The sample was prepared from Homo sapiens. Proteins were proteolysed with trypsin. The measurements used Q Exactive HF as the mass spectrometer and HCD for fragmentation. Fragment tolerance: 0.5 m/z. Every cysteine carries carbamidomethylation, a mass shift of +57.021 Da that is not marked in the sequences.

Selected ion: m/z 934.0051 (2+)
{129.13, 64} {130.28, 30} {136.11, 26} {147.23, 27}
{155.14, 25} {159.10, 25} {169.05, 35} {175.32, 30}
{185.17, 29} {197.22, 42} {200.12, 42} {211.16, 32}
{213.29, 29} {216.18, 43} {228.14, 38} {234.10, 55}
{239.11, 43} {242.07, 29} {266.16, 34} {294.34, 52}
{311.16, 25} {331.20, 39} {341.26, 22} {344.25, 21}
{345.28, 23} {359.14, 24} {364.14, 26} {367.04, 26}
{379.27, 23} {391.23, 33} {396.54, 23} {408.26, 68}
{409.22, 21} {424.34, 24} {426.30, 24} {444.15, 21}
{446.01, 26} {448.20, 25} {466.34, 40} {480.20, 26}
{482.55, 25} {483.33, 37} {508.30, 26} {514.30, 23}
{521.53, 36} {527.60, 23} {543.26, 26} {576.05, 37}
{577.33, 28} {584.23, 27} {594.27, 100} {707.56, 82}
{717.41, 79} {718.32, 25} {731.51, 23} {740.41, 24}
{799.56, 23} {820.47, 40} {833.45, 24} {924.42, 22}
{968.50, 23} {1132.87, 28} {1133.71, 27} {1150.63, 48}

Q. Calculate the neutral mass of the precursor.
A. 1865.996 Da, which is the difference m/z − 1.00728 multiplied by 2.

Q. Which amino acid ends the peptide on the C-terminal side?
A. The residue is lysine (K).

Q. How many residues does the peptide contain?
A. Peptide length = 16 residues.

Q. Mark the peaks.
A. {"129.13": "y1-H2O", "147.23": "y1", "200.12": "a2", "211.16": "b2-NH3", "228.14": "b2", "294.34": "y2", "311.16": "b3-H2O", "408.26": "y3", "409.22": "y3 13C", "448.20": "b4-H2O", "466.34": "b4", "521.53": "y4", "576.05": "b10++", "577.33": "b5-NH3", "594.27": "b5", "707.56": "b6", "717.41": "y6", "718.32": "y6 13C", "820.47": "b7", "1150.63": "b10"}

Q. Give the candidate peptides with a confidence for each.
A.
  NLTHQIINTDPVINFK [99%]

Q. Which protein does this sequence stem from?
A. Neurobeachin-like protein 1 (NBEAL1, Q6ZS30), residues 1204 to 1219.

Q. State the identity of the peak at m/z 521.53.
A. Assignment for m/z 521.53: y4, i.e. the last 4 residues (INFK), charge 1+.

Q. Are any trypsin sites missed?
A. Zero.